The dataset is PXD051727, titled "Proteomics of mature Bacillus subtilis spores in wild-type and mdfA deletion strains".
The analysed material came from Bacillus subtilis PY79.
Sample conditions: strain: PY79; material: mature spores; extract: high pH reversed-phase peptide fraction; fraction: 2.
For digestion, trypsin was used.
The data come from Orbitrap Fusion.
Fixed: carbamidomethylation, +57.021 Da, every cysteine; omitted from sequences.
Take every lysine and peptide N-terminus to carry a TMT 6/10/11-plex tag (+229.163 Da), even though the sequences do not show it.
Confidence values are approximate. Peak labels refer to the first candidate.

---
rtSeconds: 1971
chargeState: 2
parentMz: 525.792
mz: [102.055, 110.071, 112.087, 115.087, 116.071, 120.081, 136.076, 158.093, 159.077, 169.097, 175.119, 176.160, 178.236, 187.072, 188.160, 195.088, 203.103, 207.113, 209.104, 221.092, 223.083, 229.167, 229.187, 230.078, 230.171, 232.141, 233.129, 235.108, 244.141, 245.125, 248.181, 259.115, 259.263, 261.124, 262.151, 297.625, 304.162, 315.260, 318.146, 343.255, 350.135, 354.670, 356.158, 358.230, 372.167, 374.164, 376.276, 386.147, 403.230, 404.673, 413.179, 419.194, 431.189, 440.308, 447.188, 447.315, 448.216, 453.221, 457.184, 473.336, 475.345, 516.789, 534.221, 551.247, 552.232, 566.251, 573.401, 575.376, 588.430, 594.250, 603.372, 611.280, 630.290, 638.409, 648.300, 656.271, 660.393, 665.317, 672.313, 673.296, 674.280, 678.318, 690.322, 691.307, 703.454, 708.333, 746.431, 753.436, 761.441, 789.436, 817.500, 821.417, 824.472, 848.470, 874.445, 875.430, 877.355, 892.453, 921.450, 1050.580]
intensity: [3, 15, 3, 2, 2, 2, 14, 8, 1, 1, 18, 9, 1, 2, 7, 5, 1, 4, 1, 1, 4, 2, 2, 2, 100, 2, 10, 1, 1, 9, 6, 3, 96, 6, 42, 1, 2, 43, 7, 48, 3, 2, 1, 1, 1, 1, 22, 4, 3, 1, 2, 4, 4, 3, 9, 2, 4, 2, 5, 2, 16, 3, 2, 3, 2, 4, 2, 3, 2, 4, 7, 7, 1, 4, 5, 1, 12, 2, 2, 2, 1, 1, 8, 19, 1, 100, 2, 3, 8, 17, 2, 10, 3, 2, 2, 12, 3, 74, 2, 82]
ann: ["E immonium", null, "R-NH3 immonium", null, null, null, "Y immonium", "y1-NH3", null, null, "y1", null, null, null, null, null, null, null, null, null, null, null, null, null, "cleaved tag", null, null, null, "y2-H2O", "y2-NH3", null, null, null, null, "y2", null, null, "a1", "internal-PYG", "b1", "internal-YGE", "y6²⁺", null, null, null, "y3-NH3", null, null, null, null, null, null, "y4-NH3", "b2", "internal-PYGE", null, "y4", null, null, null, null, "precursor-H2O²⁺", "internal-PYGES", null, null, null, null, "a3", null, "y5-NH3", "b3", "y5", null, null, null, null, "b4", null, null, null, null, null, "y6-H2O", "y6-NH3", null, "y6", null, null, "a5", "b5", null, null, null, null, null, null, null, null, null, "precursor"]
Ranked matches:
1. IPYGESR, probability 99%
Calculated monoisotopic mass: 1049.5708 Da
Measured neutral mass: 1049.569 Da
Order taken from the database: none